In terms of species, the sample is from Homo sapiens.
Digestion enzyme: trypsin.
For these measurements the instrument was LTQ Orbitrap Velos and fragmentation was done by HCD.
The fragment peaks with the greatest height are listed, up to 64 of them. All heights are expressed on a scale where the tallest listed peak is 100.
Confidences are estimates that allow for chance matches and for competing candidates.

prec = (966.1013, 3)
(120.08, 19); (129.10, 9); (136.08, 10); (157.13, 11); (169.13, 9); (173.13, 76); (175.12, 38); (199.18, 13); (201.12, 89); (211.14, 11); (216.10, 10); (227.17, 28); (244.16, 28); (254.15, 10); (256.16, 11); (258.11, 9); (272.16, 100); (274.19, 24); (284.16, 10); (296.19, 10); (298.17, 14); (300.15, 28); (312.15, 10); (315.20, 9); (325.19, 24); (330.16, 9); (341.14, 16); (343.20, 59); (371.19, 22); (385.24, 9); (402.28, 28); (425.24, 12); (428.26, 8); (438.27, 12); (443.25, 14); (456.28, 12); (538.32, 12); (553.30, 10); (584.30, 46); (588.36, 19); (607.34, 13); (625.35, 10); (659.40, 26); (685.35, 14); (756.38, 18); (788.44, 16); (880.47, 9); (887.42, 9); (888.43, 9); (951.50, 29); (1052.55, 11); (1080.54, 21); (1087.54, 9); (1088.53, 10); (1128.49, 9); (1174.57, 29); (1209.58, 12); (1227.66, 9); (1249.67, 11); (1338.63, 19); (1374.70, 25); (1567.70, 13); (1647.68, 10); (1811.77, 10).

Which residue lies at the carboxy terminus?
R, arginine.

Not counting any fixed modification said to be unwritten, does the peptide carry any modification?
None to report.

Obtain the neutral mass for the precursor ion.
It is 2895.282 Da, since (m/z − 1.00728) × 3 gives that value.

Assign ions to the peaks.
136.08 Imm-Y, 173.13 a2, 175.12 y1, 201.12 b2, 216.10 internal-NT, 244.16 a3, 254.15 b3-H2O, 256.16 internal-LAA, 272.16 b3, 274.19 y2, 300.15 internal-ALD, 315.20 a4, 325.19 b4-H2O, 343.20 b4, 371.19 internal-AALD, 402.28 y3, 438.27 b5-H2O, 456.28 b5, 553.30 b6-H2O, 588.36 y4, 659.40 y5, 788.44 y6, 951.50 y7, 1080.54 y8, 1209.58 y9, 1338.63 y10, 1567.70 y12, 1811.77 y14

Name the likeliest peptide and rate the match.
SLAALDALNTDDENDEEEYEAWKVR
Confidence: 90%

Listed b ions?
b2, b3, b4 and b5.

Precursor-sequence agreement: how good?
The theoretical value, m/z 966.1088, yields a relative error of -7.8 ppm.

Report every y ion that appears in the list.
y1, y2, y3, y4, y5, y6, y7, y8, y9, y10, y12 and y14.